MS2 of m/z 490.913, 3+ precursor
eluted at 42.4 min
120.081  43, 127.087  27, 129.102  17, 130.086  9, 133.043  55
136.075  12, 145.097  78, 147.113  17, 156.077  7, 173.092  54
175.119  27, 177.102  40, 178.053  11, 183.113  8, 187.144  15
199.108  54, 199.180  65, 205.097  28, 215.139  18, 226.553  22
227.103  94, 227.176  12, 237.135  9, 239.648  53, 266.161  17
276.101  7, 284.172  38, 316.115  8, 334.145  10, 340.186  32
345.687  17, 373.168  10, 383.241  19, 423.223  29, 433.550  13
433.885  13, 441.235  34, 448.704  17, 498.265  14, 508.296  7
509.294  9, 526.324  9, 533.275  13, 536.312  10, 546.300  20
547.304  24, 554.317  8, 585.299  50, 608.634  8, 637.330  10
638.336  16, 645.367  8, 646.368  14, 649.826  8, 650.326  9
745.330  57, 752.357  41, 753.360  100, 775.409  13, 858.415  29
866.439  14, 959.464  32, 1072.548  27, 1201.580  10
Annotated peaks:
145.097,a2+
745.330,y6+
133.043,imm C(cam)
173.092,b2+
585.299,y5+
284.172,y2+
441.235,internal TPEL
340.186,internal PEL
959.464,y8+
858.415,y7+
1072.548,y9+
383.241,y3+
266.161,y2-H2O+
129.102,y1-H2O+
147.113,y1+
498.265,y4+
433.885,y11+++ isotope
433.550,y11+++
373.168,y6++
1201.580,y10+
130.086,y1-NH3+
650.326,y11++ isotope
649.826,y11++
554.317,internal PELTL
Potential peptides: {"ATPELTLC[+57.0215]SDVHK": 0.99}
Modified residues: carbamidomethylation on C8
Chemical formula: C62H103N17O22S
Explained intensity: 41%
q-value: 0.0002
Protein: Uncharacterized protein (CBS1_07155, A0AAE5XCQ6)
Residues: 375-387
Neutral mass: 1469.717 Da
Residues whose order the peaks leave open: A1-T2

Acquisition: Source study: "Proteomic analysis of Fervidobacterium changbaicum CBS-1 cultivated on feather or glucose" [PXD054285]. Source organism: Fervidobacterium changbaicum. Sample details: strain: CBS-1; genome: CP026721. The peptides come from proteins digested with trypsin. Data were collected on Orbitrap Exploris 480.